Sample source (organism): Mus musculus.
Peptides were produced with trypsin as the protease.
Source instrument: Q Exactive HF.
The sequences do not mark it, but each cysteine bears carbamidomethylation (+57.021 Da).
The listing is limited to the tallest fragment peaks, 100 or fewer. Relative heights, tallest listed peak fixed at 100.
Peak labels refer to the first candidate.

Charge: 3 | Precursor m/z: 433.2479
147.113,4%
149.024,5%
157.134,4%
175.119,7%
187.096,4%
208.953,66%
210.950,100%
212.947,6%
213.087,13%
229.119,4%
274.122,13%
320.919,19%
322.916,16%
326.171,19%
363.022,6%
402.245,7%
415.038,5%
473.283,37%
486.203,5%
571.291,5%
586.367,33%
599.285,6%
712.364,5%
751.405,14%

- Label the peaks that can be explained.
  y1 175.119 | b2 274.122 | internal PDL 326.171 | y3 402.245 | y4 473.283 | b4 486.203 | a5 571.291 | y5 586.367 | b5 599.285 | b6 712.364

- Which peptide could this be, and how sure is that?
  LCPDLLLAQVR (confidence 99%)

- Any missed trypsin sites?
  No site was missed.

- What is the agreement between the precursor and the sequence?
  Theory gives m/z 433.2481; the error is then -0.4 ppm.

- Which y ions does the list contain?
  y1, y3, y4 and y5.